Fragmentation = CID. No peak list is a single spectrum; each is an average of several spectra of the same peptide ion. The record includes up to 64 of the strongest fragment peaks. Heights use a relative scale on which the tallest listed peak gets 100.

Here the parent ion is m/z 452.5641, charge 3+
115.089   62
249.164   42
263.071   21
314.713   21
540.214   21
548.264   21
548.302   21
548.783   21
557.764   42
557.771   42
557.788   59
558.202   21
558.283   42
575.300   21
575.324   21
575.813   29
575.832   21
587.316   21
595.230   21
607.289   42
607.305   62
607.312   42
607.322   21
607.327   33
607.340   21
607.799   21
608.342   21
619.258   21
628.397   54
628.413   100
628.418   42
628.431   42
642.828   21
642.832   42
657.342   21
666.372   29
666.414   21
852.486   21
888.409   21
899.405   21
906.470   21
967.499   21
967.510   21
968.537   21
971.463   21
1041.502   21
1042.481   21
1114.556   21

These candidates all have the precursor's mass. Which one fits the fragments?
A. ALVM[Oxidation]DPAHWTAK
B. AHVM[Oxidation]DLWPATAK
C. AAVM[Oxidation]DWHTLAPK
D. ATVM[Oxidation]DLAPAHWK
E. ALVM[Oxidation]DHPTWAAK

C, i.e. AAVM[Oxidation]DWHTLAPK. Count of matched b and y ions: 1 for A, 1 for B, 8 for C, 1 for D and 1 for E.

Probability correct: 0.98
Peaks accounted for: 115.089 -> a2 | 540.214 -> internal-DWHT | 548.783 -> y9-H2O++ | 557.771 -> y9++ | 575.300 -> y10-CH4SO++ | 607.305 -> y10++ | 642.828 -> y11++ | 666.372 -> y6 | 852.486 -> y7 | 967.499 -> y8 | 1041.502 -> b9 | 1114.556 -> y9